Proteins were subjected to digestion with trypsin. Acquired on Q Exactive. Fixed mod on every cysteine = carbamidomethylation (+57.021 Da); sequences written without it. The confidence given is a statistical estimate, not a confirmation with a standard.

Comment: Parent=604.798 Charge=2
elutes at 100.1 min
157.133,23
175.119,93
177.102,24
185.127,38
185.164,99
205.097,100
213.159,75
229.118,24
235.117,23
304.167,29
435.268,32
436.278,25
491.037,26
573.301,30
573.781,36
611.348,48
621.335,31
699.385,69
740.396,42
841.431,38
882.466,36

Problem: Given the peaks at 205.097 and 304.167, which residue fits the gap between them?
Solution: Observed difference: 99.070. Matching residue: valine (V). Residue mass: 99.068.

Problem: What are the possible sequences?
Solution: GFVM(ox)HADFLR (0.99)

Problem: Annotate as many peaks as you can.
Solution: b2 205.097 | y1 175.119 | y7-CH4SO 841.431 | y3 435.268 | y5 621.335 | b3 304.167 | a2 177.102

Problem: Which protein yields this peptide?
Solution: Large ribosomal subunit protein bL25 (rplY, Q9HVC4), residues 87 to 96.

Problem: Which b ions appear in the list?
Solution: b2 and b3.

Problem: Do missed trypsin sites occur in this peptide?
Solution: Count: 0.

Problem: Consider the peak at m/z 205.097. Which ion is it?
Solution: The peak at m/z 205.097 is b2: the first 2 residues (GF), charge 1+.